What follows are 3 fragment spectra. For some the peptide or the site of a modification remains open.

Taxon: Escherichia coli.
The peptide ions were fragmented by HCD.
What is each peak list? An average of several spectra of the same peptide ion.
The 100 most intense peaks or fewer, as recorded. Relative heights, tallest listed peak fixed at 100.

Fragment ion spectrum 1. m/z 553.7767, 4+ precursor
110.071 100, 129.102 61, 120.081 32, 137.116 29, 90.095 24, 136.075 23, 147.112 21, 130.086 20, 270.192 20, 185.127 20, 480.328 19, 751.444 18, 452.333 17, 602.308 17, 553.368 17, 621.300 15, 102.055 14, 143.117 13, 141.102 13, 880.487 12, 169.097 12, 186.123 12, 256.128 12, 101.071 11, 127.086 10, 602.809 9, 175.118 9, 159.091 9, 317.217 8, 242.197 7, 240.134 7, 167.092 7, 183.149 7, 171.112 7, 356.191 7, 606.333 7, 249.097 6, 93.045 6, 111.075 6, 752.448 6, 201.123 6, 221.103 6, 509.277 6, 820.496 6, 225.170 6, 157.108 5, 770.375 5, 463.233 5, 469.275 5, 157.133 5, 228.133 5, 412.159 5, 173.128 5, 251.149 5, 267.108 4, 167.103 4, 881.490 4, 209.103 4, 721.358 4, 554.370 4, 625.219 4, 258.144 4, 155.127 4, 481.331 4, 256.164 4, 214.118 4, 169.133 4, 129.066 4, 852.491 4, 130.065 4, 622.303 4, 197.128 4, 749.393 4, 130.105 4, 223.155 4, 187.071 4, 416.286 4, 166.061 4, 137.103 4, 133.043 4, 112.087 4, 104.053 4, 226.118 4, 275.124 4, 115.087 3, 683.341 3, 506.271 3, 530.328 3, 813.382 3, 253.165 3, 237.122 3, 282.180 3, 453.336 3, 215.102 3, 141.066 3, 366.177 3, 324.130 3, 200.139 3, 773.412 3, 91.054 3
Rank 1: RIPIVGDEHADMEKGTGC[Carbamidomethyl]VK, probability 99%
Chemical formula: C92H154N28O31S2 | Monoisotopic mass: 2211.0776 Da | Explained intensity: 48% | Backbone bonds with an ion: 10 of 19 | Order taken from the database: R1-I2, P3-I4, V5-D7, A10-D11, M12-E13, G15-T16, G17-V19
Annotated peaks:
102.055,imm(E)
104.053,imm(M)
110.071,imm(H)
111.075,imm(H) M+1
112.087,imm(R-NH3)
127.086,b2-NH3++
129.102,y1-H2O+
130.086,y1-NH3+
130.105,y1-H2O+ M+1
133.043,imm(C(cam))
147.112,y1+
175.118,b3-H2O++
242.197,a2+
253.165,b2-NH3+
270.192,b2+
324.130,int. HAD
452.333,a4+
453.336,a4+ M+1
463.233,y4+
480.328,b4+
481.331,b4+ M+1
509.277,b9++
602.308,b11++
602.809,b11++ M+1
621.300,y6+
622.303,y6+ M+1
749.393,y7+
751.444,b7+
752.448,b7+ M+1
852.491,a8+
880.487,b8+
881.490,b8+ M+1

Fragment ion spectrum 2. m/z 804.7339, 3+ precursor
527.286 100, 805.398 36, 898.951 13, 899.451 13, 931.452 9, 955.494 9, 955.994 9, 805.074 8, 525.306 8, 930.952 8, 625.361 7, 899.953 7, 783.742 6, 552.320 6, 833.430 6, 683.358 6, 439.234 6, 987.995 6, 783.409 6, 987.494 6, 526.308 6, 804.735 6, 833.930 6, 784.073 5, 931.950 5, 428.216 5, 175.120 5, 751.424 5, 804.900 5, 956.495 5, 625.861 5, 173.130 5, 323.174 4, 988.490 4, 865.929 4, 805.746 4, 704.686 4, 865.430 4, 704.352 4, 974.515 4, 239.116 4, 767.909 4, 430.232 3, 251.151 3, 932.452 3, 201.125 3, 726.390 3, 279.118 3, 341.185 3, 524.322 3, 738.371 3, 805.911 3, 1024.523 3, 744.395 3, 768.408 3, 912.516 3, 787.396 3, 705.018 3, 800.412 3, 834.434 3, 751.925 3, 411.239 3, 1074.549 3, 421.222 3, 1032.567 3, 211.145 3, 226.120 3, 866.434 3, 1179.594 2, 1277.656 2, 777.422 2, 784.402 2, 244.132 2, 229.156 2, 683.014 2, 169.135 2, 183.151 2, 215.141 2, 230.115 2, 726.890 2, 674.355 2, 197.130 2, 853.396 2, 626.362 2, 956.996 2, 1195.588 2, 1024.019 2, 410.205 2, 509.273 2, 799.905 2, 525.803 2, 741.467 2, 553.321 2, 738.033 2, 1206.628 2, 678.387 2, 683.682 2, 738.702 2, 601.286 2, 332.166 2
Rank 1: SLTHLMMM[Oxidation]SDVTPIYFRPTR, probability 95%
Chemical formula: C106H170N28O30S3 | Monoisotopic mass: 2411.1800 Da | Explained intensity: 50% | Backbone bonds with an ion: 10 of 19 | Order taken from the database: S1-L2, S9-D10, V11-T12, P13-T19
Annotated peaks:
173.130,a2+
175.120,y1+
201.125,b2+
411.239,a4+
421.222,b4-H2O+
439.234,b4+
524.322,a5+
525.306,y8++
525.803,y8++ M+1
552.320,b5+
553.321,b5+ M+1
625.361,y10++
625.861,y10++ M+1
626.362,y10++ M+2
683.358,b6+
704.352,y17+++
704.686,y17+++ M+1
705.018,y17+++ M+2
726.390,y12++
726.890,y12++ M+1
738.033,y18+++
738.371,y18+++ M+1
738.702,y18+++ M+2
767.909,y13-CH4SO++
768.408,y13-CH4SO++ M+1
783.409,prec-CH4SO+++
783.742,prec-CH4SO+++ M+1
784.073,prec-CH4SO+++ M+2
784.402,prec-CH4SO+++ M+3
799.905,y13++
800.412,y13++ M+1
804.735,prec+++
805.074,prec+++ M+1
833.430,y14-CH4SO++
833.930,y14-CH4SO++ M+1
834.434,y14-CH4SO++ M+2
865.430,y14++
865.929,y14++ M+1
866.434,y14++ M+2
898.951,y15-CH4SO++
899.451,y15-CH4SO++ M+1
899.953,y15-CH4SO++ M+2
930.952,y15++
931.452,y15++ M+1
931.950,y15++ M+2
932.452,y15++ M+3
955.494,y16-CH4SO++
955.994,y16-CH4SO++ M+1
956.495,y16-CH4SO++ M+2
956.996,y16-CH4SO++ M+3
987.494,y16++
987.995,y16++ M+1
988.490,y16++ M+2
1032.567,y8-NH3+

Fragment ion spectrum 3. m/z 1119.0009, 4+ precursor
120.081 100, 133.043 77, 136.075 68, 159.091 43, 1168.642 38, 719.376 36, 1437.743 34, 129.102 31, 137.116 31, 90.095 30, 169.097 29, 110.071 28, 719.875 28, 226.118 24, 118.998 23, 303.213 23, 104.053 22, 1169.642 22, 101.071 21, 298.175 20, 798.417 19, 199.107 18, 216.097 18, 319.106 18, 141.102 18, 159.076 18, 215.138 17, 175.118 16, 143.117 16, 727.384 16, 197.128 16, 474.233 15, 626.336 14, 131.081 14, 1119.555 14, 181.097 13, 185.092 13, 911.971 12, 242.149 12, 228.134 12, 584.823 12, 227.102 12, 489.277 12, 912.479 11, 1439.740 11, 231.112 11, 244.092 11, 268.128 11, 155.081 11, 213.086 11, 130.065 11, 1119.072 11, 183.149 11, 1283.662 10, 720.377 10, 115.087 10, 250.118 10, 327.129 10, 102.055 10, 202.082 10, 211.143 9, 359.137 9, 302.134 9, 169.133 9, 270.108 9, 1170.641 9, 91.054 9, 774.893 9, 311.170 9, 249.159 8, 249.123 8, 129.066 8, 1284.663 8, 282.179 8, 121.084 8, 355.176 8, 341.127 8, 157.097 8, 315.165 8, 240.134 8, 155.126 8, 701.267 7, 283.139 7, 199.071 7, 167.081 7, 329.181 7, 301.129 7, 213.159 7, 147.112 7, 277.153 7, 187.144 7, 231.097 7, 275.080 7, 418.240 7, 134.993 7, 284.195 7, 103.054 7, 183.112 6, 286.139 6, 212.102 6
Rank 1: SACPTC[Carbamidomethyl]GSC[Carbamidomethyl]SGMFTANSMNC[Carbamidomethyl]LTEALGLSQPGNGSLLATHADRK, probability 60% / something unlisted, probability 40%
Annotated peaks:
101.071,imm(Q)
102.055,imm(E)
104.053,imm(M)
110.071,imm(H)
120.081,imm(F)
121.084,imm(F) M+1
129.102,y1-H2O+
131.081,a2+
133.043,imm(C(cam))
147.112,y1+
159.076,b2+
242.149,int. ALG
283.139,int. QPG
284.195,int. LGL
302.134,int. TEA
303.213,y2+
311.170,int. LSQ-H2O
319.106,int. TC[Carbamidomethyl]G
329.181,int. LSQ
341.127,b4-H2O+
359.137,b4+
418.240,y3+
489.277,y4+
584.823,y11++
626.336,y5+
727.384,y6+
798.417,y7+
1168.642,y11+
1169.642,y11+ M+1
1170.641,y11+ M+2